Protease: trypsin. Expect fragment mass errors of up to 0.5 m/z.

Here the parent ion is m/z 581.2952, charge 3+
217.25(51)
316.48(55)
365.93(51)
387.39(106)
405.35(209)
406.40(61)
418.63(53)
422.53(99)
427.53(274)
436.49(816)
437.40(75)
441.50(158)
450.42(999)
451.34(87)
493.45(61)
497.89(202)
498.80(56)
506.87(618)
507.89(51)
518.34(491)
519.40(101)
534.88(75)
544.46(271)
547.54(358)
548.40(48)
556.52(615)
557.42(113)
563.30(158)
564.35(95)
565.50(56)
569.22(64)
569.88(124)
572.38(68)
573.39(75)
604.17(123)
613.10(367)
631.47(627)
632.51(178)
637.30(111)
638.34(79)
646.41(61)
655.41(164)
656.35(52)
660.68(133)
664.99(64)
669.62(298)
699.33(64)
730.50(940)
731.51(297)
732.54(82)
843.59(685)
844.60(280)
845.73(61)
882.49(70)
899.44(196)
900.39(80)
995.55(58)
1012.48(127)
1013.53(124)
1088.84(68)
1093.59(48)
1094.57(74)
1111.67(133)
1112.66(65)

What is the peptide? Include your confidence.
QYTDM[+15.9949]PFLVILEEK - 99%

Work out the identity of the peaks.
405.35 [y3 +EEK]; 518.34 [y4 +L]; 631.47 [y5 +I]; 316.48 [y5++]; 730.50 [y6 +V]; 365.93 [y6++]; 843.59 [y7 +L]; 422.53 [y7++]; 544.46 [y9++ +PF]; 655.41 [b5]; 899.44 [b7 +PF]; 450.42 [b7++]; 1012.48 [b8 +L]; 506.87 [b8++]; 1111.67 [b9 +V]; 556.52 [b9++]; 613.10 [b10++ +I]; 669.62 [b11++ +L]; 637.30 [b5-H2O]; 882.49 [b7-NH3]; 441.50 [b7-H2O++]; 995.55 [b8-NH3]; 497.89 [b8-H2O++]; 1093.59 [b9-H2O]; 1094.57 [b9-NH3]; 547.54 [b9-H2O++]; 660.68 [b11-H2O++]; 406.40 [y3 M+1]; 519.40 [y4 M+1]; 632.51 [y5 M+1]; 656.35 [b5 M+1]; 731.51 [y6 M+1]; 844.60 [y7 M+1]; 900.39 [b7 M+1]; 1112.66 [b9 M+1]

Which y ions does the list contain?
y3, y4, y5, y6, y7 and y9.

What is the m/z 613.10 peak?
At m/z 613.10: b10++, corresponding to the first 10 residues (QYTDMPFLVI), charge 2+.